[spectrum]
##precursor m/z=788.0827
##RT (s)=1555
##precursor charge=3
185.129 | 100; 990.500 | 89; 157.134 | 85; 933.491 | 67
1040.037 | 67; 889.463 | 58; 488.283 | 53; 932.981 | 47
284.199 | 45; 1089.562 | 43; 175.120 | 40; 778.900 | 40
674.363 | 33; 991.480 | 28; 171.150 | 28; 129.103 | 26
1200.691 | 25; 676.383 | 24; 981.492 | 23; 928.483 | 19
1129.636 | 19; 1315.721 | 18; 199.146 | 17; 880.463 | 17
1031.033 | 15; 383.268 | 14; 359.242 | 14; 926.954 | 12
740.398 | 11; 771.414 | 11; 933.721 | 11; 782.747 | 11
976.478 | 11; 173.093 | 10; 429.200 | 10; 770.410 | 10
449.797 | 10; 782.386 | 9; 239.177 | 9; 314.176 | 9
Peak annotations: {"y5": 676.38, "y9": 1129.64, "y10 +A": 1200.69, "y11 +D": 1315.72, "y15++": 889.46, "y16++ +S": 932.98, "y17++ +D": 990.50, "y18++ +V": 1040.04, "y19++ +V": 1089.56, "b2 +AI": 185.13, "b3 +V": 284.20, "b4 +V": 383.27, "y1-H2O": 129.10, "y15-H2O++": 880.46, "y17-H2O++": 981.49, "y18-H2O++": 1031.03, "b15-H2O++": 770.41, "a2": 157.13, "internal-VV-CO": 171.15, "internal-VV": 199.15}
Candidates: {"AIVVDSP(ox)TTFDAPVKEPERFK": "35%"}
Neutral mass: 2361.226 Da

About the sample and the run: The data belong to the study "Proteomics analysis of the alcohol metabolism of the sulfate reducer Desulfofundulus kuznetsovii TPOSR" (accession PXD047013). Sampled organism(s): Desulfofundulus sp. TPOSR. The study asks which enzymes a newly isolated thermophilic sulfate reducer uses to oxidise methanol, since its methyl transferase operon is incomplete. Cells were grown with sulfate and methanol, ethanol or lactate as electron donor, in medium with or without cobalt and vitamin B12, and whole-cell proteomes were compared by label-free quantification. Recorded for this sample: strain: TPOSR (DSM 110707); genome: GCF_011393055.1; material: cells; treatment: lactate (20 mM) as electron donor; time: mid-exponential phase. The proteins underwent trypsin digestion. Recorded with HCD fragmentation (instrument: Orbitrap Exploris 480).